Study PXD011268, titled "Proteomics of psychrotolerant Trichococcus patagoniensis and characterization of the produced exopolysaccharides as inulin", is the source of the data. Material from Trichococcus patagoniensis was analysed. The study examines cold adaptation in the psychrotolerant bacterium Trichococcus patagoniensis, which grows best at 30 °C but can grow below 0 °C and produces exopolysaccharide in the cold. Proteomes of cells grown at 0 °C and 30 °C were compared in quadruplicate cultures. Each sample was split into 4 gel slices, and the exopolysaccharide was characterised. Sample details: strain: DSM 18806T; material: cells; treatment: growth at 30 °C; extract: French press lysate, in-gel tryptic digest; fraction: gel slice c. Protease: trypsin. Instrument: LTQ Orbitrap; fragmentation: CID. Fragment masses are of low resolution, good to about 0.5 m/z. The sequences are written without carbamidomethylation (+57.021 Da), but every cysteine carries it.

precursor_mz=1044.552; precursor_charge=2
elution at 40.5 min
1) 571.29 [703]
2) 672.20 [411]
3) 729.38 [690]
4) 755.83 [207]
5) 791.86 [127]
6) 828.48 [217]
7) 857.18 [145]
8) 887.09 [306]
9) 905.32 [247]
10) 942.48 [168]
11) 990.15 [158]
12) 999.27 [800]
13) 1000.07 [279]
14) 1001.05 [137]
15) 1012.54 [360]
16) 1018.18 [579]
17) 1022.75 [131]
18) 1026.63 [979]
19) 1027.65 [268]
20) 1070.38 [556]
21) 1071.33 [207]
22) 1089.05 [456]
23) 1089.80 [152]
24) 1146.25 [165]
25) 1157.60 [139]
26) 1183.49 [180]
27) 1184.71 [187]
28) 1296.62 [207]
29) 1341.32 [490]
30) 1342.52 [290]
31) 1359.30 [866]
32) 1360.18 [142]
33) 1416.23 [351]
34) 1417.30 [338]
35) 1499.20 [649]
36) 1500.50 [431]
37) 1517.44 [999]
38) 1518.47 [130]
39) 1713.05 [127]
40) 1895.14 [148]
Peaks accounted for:
571.29 y(5)
672.20 y(6) +T
729.38 y(7) +G
828.48 y(8) +V
942.48 y(9) +N
999.27 y(10) +G
1070.38 y(11) +A
1183.49 y(12) +I
1296.62 y(13) +L
1713.05 y(17)
857.18 y(17)(2+)
905.32 b(8)
1018.18 b(9) +I
1146.25 b(11) +AG
1359.30 b(13) +NV
1517.44 b(15) +GT
1000.07 y(10) 13C
1360.18 b(13) 13C
1518.47 b(15) 13C
Top candidate: EVM[Oxidation]PATFLIAGNVGTPEAVR
Reliability: confident, 99%
PTMs: oxidation on M3
Monoisotopic mass: 2087.0721 Da
Protein: GMP reductase (guaC, A0A2T5IK28)
Taxon: Trichococcus patagoniensis
Observed mass: 2087.089 Da
Residues the ladder does not order: E1-M3, P4-F7, P16-R20